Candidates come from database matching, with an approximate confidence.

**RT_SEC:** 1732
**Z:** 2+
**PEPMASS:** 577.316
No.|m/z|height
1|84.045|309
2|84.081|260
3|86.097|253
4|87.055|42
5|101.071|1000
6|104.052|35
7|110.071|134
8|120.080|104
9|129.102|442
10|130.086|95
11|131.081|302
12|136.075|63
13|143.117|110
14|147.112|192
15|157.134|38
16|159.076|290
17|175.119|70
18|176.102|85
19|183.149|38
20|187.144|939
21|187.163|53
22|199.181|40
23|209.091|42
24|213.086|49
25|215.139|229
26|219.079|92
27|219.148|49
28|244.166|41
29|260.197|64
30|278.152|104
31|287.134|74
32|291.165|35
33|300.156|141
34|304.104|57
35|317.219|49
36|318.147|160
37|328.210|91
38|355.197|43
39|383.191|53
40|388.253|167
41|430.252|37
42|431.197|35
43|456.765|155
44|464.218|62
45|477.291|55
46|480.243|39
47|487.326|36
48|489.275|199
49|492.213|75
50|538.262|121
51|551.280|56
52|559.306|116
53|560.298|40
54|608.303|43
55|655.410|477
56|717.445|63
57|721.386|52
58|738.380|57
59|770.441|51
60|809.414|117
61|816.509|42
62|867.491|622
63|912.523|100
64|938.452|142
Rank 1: SAQPDPAVAGIK
Estimated confidence: very strong
Not ruled out: none in contention
PTMs: none; Chemical formula: C50H84N14O17; Calculated monoisotopic mass: 1152.6139 Da; Bonds covered: 9 of 11; Precursor neutral mass: 1152.617 Da; Order taken from the database: S1-A2, P6-A7
Peak assignments: immonium Q-NH3 = 84.045, immonium K-NH3 = 84.081, immonium L/I = 86.097, immonium Q = 101.071, y1-H2O = 129.102, y1-NH3 = 130.086, a2 = 131.081, y1 = 147.112, b2 = 159.076, y2 = 260.197, b3 = 287.134, y3 = 317.219, y7(2+) = 328.210, int. DPAV = 383.191, y4 = 388.253, int. PDPAV = 480.243, y5 = 487.326, y10-H2O(2+) = 489.275, int. PDPAVA = 551.280, y7 = 655.410, y8 = 770.441, y9 = 867.491
Probable co-eluting peptide: TLEATVNYNK, charge 2, m/z 576.80; its peaks: b2 = 215.139, y4 = 538.262, y6 = 738.380, y7 = 809.414, y8 = 938.452

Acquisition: The sample material stems from Maribacter sp. MAR_2009_72. Experimental condition: strain: MAR_2009_72 (DSM 29384); material: cells; medium: HaHa_100V with 0.3 g/L casamino acids; treatment: galactose; dose: 2 g/L; time: harvest at OD600 0.25. Digestion protease: trypsin. MS/MS on Q Exactive HF, fragmentation by HCD.